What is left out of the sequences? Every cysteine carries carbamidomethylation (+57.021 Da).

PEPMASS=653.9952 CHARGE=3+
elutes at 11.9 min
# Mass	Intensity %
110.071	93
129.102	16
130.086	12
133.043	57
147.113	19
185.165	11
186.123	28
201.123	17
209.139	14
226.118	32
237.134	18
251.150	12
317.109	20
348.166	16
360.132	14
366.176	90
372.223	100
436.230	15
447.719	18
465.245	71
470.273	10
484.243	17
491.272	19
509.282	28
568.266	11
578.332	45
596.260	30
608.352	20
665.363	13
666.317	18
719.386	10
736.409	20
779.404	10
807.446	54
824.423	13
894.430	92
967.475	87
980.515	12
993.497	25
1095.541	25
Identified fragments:
- 110.071: H immonium
- 129.102: y1-H2O
- 130.086: y1-NH3
- 133.043: C(cam) immonium
- 147.113: y1
- 201.123: a2
- 209.139: int. HV-CO
- 226.118: int. PQ
- 237.134: int. HV
- 251.150: int. LH
- 317.109: int. SND
- 348.166: b3-H2O
- 360.132: int. CAQ
- 366.176: b3
- 372.223: y3
- 436.230: int. AQVH
- 447.719: b8²⁺
- 465.245: b4
- 484.243: y8²⁺
- 491.272: y4-H2O
- 509.282: y4
- 568.266: b10-H2O²⁺
- 578.332: b5
- 608.352: y5
- 665.363: b6
- 719.386: y6-NH3
- 736.409: y6
- 779.404: b7
- 807.446: y7
- 894.430: b8
- 967.475: y8
- 993.497: b9
Leading candidate: DLHVISNDVCAQVHPQK
Est. probability: 99%
Mods: only the fixed ones | Formula: C83H134N26O27S | Theoretical neutral mass: 1958.9632 Da | Cleavages seen: 13 of 16 | Source protein: Prostate-specific antigen (KLK3, P07288) | Residues: 175-191 | Species: Homo sapiens | Observed mass: 1958.964 Da | Order not fixed by the main ion series: D1-H3, P15-Q16

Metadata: Origin (species): Homo sapiens. Development of a multiplex selected reaction monitoring assay for 15 human tissue kallikreins using synthetic heavy-labeled peptides. Performance was tested on several mass spectrometers and on seminal plasma, sweat and cervico-vaginal fluid. Synthetic kallikrein peptides and digested biological samples (seminal plasma, sweat) analysed on Q Exactive Plus; KLK4 immunoenrichment of seminal plasma. Conditions of this sample: material: seminal plasma. The data were collected using HCD fragmentation.